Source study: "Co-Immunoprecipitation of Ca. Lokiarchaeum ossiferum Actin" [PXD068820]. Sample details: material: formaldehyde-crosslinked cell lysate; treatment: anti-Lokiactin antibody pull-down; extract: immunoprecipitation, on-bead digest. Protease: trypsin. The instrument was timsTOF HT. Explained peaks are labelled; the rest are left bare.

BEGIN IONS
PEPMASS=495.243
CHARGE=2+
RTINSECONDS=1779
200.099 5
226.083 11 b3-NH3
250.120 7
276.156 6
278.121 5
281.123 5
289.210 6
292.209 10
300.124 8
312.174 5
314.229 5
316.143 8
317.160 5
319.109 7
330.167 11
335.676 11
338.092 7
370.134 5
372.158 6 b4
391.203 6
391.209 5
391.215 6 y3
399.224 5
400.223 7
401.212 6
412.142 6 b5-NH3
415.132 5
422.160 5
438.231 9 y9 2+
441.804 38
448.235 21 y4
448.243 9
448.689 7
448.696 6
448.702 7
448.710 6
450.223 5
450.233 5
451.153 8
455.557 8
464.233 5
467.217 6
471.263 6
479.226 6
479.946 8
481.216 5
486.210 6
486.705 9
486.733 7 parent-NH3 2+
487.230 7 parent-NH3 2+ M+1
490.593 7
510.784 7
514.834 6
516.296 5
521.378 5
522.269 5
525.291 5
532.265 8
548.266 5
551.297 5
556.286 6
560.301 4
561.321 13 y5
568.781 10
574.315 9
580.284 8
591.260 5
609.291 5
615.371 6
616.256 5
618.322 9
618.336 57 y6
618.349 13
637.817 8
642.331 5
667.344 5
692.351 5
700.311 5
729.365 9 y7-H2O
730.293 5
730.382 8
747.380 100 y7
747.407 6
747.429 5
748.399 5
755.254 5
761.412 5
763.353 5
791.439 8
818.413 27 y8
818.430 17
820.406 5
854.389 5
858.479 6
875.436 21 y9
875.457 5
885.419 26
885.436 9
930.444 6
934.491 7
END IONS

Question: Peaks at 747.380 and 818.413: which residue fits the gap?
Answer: Subtraction gives 71.033, which matches the residue mass of alanine (A) (71.037).

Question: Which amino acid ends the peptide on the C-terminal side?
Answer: R, arginine.

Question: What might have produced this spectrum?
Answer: NGAEGIGLCR 99%

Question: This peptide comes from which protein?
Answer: pyruvate, phosphate dikinase (NEF87_001511, A0ABY6HRP1), residues 555 to 564.